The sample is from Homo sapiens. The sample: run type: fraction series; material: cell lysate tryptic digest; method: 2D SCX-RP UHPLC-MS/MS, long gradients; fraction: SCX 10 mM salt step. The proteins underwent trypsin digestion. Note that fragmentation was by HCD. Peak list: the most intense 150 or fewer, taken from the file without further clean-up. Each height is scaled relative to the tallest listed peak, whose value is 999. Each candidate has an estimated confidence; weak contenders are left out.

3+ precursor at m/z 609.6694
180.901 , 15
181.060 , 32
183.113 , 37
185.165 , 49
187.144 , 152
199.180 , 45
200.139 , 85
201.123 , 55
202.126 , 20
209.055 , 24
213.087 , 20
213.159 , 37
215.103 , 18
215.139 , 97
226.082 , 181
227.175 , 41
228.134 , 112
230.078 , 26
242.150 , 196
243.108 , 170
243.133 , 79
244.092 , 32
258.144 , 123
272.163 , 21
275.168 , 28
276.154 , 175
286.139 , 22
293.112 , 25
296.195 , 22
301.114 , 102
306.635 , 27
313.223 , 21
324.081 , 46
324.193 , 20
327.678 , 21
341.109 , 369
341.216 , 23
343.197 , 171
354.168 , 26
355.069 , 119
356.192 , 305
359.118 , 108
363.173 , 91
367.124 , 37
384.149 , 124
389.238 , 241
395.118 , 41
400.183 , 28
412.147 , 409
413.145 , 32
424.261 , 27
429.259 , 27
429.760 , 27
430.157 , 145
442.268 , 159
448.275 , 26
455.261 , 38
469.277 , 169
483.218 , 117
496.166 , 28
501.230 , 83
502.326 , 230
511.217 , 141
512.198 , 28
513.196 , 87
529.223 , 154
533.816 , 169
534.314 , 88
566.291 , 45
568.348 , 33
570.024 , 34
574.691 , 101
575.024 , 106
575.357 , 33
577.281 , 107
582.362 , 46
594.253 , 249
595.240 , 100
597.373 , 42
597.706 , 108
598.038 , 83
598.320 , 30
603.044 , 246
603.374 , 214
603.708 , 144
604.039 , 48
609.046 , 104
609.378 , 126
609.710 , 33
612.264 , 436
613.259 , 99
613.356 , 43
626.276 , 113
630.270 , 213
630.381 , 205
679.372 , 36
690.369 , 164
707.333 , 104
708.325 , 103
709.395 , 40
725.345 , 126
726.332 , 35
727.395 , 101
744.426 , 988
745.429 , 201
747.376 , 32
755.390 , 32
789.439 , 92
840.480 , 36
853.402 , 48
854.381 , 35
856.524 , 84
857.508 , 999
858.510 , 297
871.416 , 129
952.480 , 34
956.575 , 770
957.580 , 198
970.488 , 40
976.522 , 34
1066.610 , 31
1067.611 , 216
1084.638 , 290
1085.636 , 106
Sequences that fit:
1. ENDAVTIQVLNQLIQ(deam)K, probability 99%
Mods: deamidation on Q15 | Theoretical neutral mass: 1825.9785 Da | Matched intensity: 70% | Backbone bonds with an ion: 13 of 15 | Source protein: Vacuolar protein sorting-associated protein 35 (VPS35, Q96QK1) | Order not shown by the fragments: E1-N2, Q15-K16
Fragment assignments: {"183.11": "VT-H2O internal", "185.17": "VL-CO internal", "187.14": "TI-CO internal", "199.18": "LI-CO internal", "200.14": "QV-CO internal", "201.12": "VT internal", "213.16": "VL internal", "215.14": "TI internal", "226.08": "b2-H2O", "227.18": "LI internal", "228.13": "QV internal", "230.08": "ND internal", "242.15": "IQ internal", "243.11": "NQ internal", "243.13": "IQ(deam) internal", "244.09": "b2", "258.14": "y2-H2O", "276.15": "y2", "286.14": "DAV internal", "301.11": "NDA internal", "341.11": "b3-H2O", "341.22": "IQV internal", "343.20": "TIQ internal", "356.19": "LNQ internal", "359.12": "b3", "389.24": "y3", "400.18": "NDAV internal", "412.15": "b4-H2O", "429.26": "y7 2+", "429.76": "y7 2+ isotope", "430.16": "b4", "442.27": "VTIQ internal", "455.26": "QVLN internal", "469.28": "LNQL internal", "501.23": "a5", "502.33": "y4", "511.22": "b5-H2O", "512.20": "b5-NH3", "529.22": "b5", "612.26": "b6-H2O", "613.36": "y5-NH3", "630.27": "b6", "630.38": "y5", "725.35": "b7-H2O", "726.33": "b7-NH3", "727.40": "y6-NH3", "744.43": "y6", "745.43": "y6 isotope", "840.48": "y7-NH3", "853.40": "b8-H2O", "854.38": "b8-NH3", "857.51": "y7", "858.51": "y7 isotope", "871.42": "b8", "952.48": "b9-H2O", "956.58": "y8", "957.58": "y8 isotope", "970.49": "b9", "1067.61": "y9-NH3", "1084.64": "y9", "1085.64": "y9 isotope"}